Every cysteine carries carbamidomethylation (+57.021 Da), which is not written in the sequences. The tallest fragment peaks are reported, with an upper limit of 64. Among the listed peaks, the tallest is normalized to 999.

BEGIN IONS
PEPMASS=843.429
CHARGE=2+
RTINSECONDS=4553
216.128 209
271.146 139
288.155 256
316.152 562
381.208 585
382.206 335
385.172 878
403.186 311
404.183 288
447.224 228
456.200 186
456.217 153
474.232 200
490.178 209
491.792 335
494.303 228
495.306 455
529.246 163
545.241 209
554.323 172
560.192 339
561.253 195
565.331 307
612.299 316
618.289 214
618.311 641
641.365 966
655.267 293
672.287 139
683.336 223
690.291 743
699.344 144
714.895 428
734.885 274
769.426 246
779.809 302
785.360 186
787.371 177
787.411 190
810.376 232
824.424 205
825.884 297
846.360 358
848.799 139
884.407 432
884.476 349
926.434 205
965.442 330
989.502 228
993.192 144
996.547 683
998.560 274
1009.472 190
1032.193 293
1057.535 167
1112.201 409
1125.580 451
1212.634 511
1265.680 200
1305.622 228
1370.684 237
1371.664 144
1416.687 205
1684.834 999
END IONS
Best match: SDLSASELNQFLFSK
Est. probability: 90%
Alternative assignments: none close
Molecular formula: C75H116N18O26; Theoretical neutral mass: 1684.8308 Da; Protein: ABC-2 type transport system ATP-binding protein (SAMN05444388_102508, A0A1M5JFL4)
Interpreted peaks:
| m/z | ion |
|---|---|
| 288.155 | a3 |
| 316.152 | b3 |
| 381.208 | y3 |
| 385.172 | b4-H2O |
| 403.186 | b4 |
| 456.217 | b5-H2O |
| 494.303 | y4 |
| 561.253 | b6 |
| 641.365 | y5 |
| 672.287 | b7-H2O |
| 690.291 | b7 |
| 769.426 | y6 |
| 785.360 | b8-H2O |
| 996.547 | y8 |
| 1125.580 | y9 |
| 1212.634 | y10 |
| 1305.622 | b12 |
| 1370.684 | y12 |

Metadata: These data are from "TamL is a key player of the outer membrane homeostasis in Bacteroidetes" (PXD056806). The sample was taken from Flavobacterium johnsoniae. Conditions of this sample: medium: CYE medium. Peptides were generated by digestion with trypsin. Acquisition was done on timsTOF Pro.